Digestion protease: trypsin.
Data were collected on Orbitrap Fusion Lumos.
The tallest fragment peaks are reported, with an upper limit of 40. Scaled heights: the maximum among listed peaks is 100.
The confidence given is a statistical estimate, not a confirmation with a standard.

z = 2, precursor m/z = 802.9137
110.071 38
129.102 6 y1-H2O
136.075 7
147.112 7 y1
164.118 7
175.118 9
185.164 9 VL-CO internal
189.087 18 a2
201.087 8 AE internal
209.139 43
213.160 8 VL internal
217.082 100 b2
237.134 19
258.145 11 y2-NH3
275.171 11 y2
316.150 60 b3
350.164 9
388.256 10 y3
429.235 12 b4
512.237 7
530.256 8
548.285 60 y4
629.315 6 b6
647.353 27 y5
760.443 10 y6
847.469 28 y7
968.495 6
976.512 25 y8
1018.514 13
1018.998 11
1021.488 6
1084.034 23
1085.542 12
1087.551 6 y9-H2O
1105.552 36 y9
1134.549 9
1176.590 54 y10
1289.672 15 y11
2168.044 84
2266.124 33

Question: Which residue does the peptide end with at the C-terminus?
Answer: Lysine, symbol K.

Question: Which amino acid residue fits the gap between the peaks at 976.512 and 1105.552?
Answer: The distance between the peaks is 129.040, which fits the residue mass of glutamate (E), 129.043.

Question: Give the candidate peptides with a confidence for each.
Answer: SEVLAEESIVC[Carbamidomethyl]LQK
Match confidence: 0.99
Competing matches: none found

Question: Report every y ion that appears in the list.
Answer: y1, y2, y3, y4, y5, y6, y7, y8, y9, y10 and y11.

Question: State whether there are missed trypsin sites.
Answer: None were missed.

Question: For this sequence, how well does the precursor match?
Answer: Error +0.1 ppm vs. calculated m/z 802.9136.

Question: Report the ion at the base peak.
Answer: m/z 217.082: b2, the first 2 residues (SE), charge 1+.